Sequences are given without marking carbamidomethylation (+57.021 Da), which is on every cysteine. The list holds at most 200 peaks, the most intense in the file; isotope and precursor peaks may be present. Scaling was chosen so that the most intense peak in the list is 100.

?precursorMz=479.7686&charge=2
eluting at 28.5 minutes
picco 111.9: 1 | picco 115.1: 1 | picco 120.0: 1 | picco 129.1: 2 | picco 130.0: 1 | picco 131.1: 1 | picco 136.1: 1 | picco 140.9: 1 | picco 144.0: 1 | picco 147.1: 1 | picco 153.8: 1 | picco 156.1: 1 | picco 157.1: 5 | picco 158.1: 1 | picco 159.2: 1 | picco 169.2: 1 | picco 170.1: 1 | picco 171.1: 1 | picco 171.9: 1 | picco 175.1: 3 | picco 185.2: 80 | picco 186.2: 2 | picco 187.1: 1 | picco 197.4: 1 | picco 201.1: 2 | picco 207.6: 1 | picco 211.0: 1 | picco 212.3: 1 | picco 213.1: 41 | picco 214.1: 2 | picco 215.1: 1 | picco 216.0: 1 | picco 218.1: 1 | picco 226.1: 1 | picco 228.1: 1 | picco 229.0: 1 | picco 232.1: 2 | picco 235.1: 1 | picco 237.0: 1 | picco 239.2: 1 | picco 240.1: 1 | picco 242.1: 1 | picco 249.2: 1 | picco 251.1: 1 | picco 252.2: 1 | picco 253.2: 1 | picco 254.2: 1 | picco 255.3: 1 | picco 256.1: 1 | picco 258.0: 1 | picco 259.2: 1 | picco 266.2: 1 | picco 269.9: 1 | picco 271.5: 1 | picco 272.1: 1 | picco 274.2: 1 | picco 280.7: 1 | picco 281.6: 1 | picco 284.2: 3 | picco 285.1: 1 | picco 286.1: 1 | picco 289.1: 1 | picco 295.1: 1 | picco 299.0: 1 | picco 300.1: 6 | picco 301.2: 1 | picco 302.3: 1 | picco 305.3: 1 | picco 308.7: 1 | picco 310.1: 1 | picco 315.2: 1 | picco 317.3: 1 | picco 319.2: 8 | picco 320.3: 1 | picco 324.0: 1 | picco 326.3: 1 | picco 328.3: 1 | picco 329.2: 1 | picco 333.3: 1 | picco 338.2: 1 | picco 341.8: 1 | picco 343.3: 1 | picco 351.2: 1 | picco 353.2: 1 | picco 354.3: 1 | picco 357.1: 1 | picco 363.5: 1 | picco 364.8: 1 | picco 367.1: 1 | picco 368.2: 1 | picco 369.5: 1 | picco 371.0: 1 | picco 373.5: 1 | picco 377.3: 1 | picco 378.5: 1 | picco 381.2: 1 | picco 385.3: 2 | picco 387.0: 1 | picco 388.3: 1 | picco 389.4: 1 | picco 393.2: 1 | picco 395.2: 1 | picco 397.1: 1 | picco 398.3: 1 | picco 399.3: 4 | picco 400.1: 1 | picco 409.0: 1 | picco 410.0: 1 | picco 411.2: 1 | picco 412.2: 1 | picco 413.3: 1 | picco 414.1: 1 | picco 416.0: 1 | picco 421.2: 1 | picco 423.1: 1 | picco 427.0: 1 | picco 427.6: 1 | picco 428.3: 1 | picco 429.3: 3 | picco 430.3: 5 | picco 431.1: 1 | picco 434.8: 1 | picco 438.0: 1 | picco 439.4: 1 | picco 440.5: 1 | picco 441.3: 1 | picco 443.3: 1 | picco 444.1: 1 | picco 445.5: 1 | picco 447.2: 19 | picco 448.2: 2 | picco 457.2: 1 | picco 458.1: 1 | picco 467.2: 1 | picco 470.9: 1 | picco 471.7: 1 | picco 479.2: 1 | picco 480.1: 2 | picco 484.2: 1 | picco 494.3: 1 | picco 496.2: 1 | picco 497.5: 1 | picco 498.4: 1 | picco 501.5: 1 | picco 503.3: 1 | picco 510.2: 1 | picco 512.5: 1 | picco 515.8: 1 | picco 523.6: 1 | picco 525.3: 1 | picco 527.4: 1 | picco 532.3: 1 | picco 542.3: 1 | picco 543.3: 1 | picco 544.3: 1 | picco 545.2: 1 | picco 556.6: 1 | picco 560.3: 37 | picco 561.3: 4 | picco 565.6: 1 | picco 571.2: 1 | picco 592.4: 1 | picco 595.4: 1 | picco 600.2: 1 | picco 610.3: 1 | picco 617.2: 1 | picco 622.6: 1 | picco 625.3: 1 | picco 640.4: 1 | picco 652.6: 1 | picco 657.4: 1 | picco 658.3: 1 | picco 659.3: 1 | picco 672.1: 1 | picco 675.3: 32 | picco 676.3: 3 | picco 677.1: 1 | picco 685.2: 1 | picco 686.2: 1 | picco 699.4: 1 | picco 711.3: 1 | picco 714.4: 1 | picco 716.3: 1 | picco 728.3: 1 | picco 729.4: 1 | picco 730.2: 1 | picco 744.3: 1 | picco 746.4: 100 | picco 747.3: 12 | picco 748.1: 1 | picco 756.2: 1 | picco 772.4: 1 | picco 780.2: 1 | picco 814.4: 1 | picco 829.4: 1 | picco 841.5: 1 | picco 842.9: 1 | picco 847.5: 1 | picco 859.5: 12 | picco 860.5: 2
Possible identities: {"VLADIQSGR": "99%"}
Formula: C40H71N13O14
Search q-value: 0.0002
Precursor neutral mass: 957.523 Da
Order taken from the database: S7-G8
Assigned peaks: 157.1 y1-H2O; 175.1 y1; 185.2 a2; 213.1 b2; 284.2 b3; 319.2 y3; 399.3 b4; 400.1 b4 iso1; 429.3 y4-H2O; 447.2 y4; 448.2 y4 iso1; 560.3 y5; 561.3 y5 iso1; 675.3 y6; 676.3 y6 iso1; 746.4 y7; 747.3 y7 iso1; 859.5 y8; 860.5 y8 iso1

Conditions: Species in the dataset: Rhizobium sp. Leaf68 and Sphingomonas sp. Leaf257. The protease used was trypsin. Acquisition: HCD on Orbitrap Fusion. The fragment scans are low resolution (about ±0.5 m/z).